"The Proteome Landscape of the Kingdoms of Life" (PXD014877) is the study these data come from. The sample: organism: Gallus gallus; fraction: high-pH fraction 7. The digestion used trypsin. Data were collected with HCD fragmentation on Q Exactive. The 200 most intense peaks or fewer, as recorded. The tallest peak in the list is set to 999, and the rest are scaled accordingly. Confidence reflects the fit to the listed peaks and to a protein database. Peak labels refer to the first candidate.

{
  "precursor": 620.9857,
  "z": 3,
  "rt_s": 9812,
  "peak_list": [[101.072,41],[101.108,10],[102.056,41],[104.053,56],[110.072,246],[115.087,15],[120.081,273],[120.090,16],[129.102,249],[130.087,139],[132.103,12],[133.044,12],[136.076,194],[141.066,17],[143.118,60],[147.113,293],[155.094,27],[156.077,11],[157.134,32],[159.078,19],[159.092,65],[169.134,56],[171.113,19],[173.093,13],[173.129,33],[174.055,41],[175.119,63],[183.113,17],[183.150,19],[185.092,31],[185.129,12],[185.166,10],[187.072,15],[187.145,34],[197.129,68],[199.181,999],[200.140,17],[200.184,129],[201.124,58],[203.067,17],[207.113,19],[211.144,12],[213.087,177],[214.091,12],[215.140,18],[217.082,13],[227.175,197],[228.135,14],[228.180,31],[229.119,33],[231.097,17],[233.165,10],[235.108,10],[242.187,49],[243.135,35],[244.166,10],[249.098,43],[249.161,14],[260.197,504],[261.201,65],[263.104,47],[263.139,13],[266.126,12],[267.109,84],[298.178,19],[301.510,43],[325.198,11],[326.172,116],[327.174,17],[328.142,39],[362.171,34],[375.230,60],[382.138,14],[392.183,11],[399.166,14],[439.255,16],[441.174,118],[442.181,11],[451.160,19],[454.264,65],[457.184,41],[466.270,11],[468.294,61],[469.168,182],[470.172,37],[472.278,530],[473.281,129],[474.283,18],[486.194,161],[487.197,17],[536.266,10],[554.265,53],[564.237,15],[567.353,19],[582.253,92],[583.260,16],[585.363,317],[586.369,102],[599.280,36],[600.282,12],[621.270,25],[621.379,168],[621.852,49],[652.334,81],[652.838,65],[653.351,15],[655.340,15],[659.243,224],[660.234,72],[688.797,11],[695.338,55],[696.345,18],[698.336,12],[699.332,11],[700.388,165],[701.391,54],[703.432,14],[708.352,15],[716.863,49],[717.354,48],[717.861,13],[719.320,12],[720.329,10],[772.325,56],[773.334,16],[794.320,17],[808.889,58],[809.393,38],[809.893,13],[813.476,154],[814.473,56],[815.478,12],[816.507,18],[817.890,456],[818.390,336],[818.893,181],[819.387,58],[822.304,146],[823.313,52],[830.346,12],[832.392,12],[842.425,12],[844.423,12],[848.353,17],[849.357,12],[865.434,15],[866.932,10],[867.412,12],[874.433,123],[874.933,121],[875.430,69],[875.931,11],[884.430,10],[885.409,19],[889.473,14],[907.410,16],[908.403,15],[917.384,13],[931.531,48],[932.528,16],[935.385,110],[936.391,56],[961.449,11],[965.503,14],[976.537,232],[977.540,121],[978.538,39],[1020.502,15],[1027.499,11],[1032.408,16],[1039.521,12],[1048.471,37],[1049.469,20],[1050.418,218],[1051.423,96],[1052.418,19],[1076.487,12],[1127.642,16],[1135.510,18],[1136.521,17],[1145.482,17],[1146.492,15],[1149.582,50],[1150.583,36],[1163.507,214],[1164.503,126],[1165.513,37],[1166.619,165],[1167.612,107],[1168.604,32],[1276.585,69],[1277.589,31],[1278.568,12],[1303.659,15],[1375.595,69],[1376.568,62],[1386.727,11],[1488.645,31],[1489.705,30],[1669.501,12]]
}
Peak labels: 147.11 [y1 +K]; 260.20 [y2 +L]; 375.23 [y3 +D]; 472.28 [y4 +P]; 585.36 [y5 +L]; 700.39 [y6 +D]; 813.48 [y7 +L]; 976.54 [y8 +Y]; 1166.62 [y9 +W[+3.9949]]; 1303.66 [y10 +H]; 652.33 [y10^2]; 716.86 [y11^2 +E]; 817.89 [y13^2 +SD]; 874.43 [y14^2 +I]; 227.18 [b2 +II]; 695.34 [b6]; 885.41 [b7 +W[+3.9949]]; 1048.47 [b8 +Y]; 1276.59 [b10 +LD]; 129.10 [y1-H2O]; 130.09 [y1-NH3]; 242.19 [y2-H2O]; 454.26 [y4-H2O]; 567.35 [y5-H2O]; 1149.58 [y9-NH3]; 708.35 [y11-NH3^2]; 808.89 [y13-H2O^2]; 865.43 [y14-H2O^2]; 867.41 [b7-H2O]; 199.18 [a2]; 173.13 [internal-IS-CO]; 183.11 [internal-IS-H2O]; 183.15 [internal-LP-CO]; 185.09 [internal-PD-CO]; 201.12 [internal-IS]; 203.07 [internal-SD]; 211.14 [internal-LP]; 213.09 [internal-PD]; 229.12 [internal-LD]; 249.10 [internal-EH-H2O]; 267.11 [internal-EH]; 326.17 [internal-DLP]; 328.14 [internal-HW[+3.9949]]; 382.14 [internal-DEH]; 392.18 [internal-YLD]; 439.26 [internal-LDLP]; 457.18 [internal-EHW[+3.9949]]; 469.17 [internal-SDEH]; 582.25 [internal-W[+3.9949]YLD]; 101.11 [Imm-K]; 102.06 [Imm-E]; 110.07 [Imm-H]; 136.08 [Imm-Y]; 159.09 [Imm-W]; 200.18 [a2 iso1]; 214.09 [internal-PD iso1]; 228.18 [b2 iso1]; 261.20 [y2 iso1]; 327.17 [internal-DLP iso1]; 470.17 [internal-SDEH iso1]; 473.28 [y4 iso1]; 474.28 [y4 iso2]; 583.26 [internal-W[+3.9949]YLD iso1]; 586.37 [y5 iso1]; 652.84 [y10^2 iso1]; 696.35 [b6 iso1]; 701.39 [y6 iso1]; 809.39 [y13-H2O^2 iso1]; 809.89 [y13-H2O^2 iso2]; 814.47 [y7 iso1]; 815.48 [y7 iso2]; 818.39 [y13^2 iso1]; 818.89 [y13^2 iso2]; 874.93 [y14^2 iso1]; 875.43 [y14^2 iso2]; 875.93 [y14^2 iso3]; 977.54 [y8 iso1]; 978.54 [y8 iso2]; 1049.47 [b8 iso1]; 1150.58 [y9-NH3 iso1]; 1167.61 [y9 iso1]; 1277.59 [b10 iso1]
Candidate: IISDEHW[+3.9949]YLDLPDLK (prob. 90%)
Formula: C86H129N19O27
Theoretical neutral mass: 1859.9305 Da
Share of listed intensity explained: 66%
Measured neutral mass: 1859.935 Da
Residues the ladder does not order: S3-D4